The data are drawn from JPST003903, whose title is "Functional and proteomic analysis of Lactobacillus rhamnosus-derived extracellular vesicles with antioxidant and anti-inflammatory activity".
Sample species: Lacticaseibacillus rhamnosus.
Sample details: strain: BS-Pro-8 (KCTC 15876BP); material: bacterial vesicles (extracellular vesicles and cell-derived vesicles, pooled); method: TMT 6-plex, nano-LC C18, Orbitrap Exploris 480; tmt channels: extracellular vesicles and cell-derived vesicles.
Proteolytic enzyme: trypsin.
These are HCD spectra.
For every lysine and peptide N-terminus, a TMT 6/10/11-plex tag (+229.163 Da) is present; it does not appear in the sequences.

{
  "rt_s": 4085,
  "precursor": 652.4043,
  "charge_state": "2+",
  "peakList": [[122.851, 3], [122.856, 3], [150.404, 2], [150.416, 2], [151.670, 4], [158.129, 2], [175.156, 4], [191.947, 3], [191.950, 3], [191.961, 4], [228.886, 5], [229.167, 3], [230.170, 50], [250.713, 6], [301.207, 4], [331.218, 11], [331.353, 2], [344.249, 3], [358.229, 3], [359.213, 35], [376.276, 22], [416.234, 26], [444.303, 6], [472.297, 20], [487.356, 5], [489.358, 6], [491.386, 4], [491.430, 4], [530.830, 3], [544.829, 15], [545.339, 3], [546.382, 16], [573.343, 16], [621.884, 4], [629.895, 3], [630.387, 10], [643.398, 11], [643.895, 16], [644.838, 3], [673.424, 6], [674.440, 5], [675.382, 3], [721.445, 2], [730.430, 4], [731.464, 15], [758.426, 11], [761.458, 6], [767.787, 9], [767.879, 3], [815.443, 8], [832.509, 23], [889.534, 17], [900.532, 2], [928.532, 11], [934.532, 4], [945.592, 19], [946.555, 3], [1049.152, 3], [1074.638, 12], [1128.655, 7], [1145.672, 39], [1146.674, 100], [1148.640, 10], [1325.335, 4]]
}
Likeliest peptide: EITGQGLK 0.99
Precursor error: +2.1 ppm
Matched intensity: 46%
From protein: Large ribosomal subunit protein bL12 (rplL, A0A2A5L7S3)
Location: 76-83
Residues whose order the peaks leave open: none
Marked peaks: 230.170 intact tag | 359.213 b1 | 832.509 y6 | 376.276 y1 | 472.297 b2 | 945.592 y7 | 546.382 y3 | 643.895 parent-NH3²⁺ | 573.343 b3 | 731.464 y5 | 331.218 a1 | 928.532 b7 | 758.426 b5 | 643.398 parent-H2O²⁺ | 815.443 b6 | 489.358 y2 | 444.303 a2 | 674.440 y4 | 730.430 a5 | 900.532 a7